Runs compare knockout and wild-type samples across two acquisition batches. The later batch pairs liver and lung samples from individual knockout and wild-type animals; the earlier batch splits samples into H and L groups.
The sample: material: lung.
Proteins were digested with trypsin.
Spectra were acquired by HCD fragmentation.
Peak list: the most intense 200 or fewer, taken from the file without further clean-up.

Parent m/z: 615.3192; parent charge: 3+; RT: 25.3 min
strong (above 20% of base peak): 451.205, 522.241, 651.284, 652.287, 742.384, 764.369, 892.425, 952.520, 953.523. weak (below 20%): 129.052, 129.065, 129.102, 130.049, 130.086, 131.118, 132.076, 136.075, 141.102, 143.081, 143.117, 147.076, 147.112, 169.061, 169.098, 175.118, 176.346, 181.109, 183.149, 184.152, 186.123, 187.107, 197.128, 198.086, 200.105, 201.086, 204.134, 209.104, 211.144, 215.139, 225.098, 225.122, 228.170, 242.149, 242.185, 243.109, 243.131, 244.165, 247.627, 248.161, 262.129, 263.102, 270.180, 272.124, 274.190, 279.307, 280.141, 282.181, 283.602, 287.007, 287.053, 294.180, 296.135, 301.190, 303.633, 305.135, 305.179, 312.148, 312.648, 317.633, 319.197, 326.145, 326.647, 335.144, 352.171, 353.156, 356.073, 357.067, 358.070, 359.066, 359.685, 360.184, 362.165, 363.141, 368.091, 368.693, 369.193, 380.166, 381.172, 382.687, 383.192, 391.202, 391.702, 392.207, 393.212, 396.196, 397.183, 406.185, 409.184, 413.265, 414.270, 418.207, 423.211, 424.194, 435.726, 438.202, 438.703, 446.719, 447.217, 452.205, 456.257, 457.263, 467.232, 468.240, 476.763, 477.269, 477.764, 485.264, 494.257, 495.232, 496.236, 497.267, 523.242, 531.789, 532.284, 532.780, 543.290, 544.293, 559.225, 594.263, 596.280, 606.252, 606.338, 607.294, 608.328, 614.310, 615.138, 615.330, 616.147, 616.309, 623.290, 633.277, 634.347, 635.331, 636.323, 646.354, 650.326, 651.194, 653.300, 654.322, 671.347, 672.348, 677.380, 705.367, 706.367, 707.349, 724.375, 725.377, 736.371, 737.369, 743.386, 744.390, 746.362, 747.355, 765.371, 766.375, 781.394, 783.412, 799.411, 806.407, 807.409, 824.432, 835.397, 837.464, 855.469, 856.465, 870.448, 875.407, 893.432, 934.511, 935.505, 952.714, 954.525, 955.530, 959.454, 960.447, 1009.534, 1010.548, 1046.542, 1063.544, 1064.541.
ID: (cam)-GQHAAEIQPLAQSHATK
Certainty: fair, 70%
Labelled peaks: 147.112: y1, 248.161: y2, 319.197: y3, 456.257: y4, 543.290: y5, 671.347: y6, 742.384: y7, 855.469: y8, 952.520: y9, 476.763: y9++, 243.109: b2, 380.166: b3, 451.205: b4, 522.241: b5, 651.284: b6, 326.145: b6++, 764.369: b7, 382.687: b7++, 892.425: b8, 446.719: b8++, 129.102: y1-H2O, 130.086: y1-NH3, 301.190: y3-H2O, 654.322: y6-NH3, 724.375: y7-H2O, 837.464: y8-H2O, 934.511: y9-H2O, 1063.544: y10-NH3, 531.789: y10-H2O++, 532.284: y10-NH3++, 225.098: b2-H2O, 363.141: b3-NH3, 633.277: b6-H2O, 317.633: b6-NH3++, 746.362: b7-H2O, 875.407: b8-NH3, 438.202: b8-NH3++, 352.171: a3, 423.211: a4, 623.290: a6, 736.371: a7, 143.081: AA internal, 181.109: HA-CO internal, 183.149: PL-CO internal, 201.086: AE internal, 209.104: HA internal, 211.144: PL internal, 242.149: IQ internal, 272.124: AAE internal, 280.141: HAA internal, 282.181: PLA internal, 296.135: SHA internal, 335.144: QSH-H2O internal, 353.156: QSH internal, 397.183: SHAT internal, 409.184: HAAE internal, 424.194: AQSH internal, 184.152: PL-CO internal isotope, 326.647: b6++ isotope, 381.172: b3 isotope, 383.192: b7++ isotope, 438.703: b8-NH3++ isotope, 447.217: b8++ isotope, 452.205: b4 isotope, 457.263: y4 isotope, 477.269: y9++ isotope, 523.242: b5 isotope, 544.293: y5 isotope, 652.287: b6 isotope, 672.348: y6 isotope, 725.377: y7-H2O isotope, 737.369: a7 isotope, 743.386: y7 isotope, 744.390: y7 2nd isotope, 765.371: b7 isotope, 766.375: b7 2nd isotope, 856.465: y8 isotope, 893.432: b8 isotope, 953.523: y9 isotope, 954.525: y9 2nd isotope, 955.530: y9 3rd isotope, 1064.541: y10-NH3 isotope